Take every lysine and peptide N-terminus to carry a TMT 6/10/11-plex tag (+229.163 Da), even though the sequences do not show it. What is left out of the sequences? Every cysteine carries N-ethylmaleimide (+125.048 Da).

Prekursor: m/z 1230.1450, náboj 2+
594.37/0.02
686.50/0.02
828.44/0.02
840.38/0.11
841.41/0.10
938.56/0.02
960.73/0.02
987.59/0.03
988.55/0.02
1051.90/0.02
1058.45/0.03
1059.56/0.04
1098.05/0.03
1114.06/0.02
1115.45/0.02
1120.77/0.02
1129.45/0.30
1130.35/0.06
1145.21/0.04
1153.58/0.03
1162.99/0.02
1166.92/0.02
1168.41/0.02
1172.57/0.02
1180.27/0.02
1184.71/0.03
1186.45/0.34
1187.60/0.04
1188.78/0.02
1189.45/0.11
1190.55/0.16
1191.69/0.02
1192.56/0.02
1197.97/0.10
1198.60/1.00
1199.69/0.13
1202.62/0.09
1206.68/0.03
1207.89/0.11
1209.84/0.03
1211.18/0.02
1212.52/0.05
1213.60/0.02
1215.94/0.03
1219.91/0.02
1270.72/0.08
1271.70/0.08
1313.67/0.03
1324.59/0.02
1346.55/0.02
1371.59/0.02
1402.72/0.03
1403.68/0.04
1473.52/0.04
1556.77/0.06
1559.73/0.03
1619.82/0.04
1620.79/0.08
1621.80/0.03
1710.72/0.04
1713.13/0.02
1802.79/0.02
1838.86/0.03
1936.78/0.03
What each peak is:
1270.72 → y8
1619.82 → y11
594.37 → b3
840.38 → b5
987.59 → b6
1058.45 → b7
1189.45 → b8
1936.78 → b14
1172.57 → b8-NH3
988.55 → b6 iso1
Match: HNIMDFAMPYFIQVM[Oxidation]K
Confidence: 90%
Lower-ranked matches: nothing close
Modifications: oxidation on M15
Molecular formula: C108[13C]8H177N23[15N]2O27S3
Calculated mass: 2458.2617 Da
Mass error: +5.6 ppm
Matched intensity: 12%
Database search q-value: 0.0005

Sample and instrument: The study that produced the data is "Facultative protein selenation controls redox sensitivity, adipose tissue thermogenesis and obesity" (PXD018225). Material from Mus musculus was analysed. Proteolytic enzyme: trypsin. How were the spectra acquired? On LTQ Orbitrap Velos, using CID. Fragment tolerance: 0.5 m/z.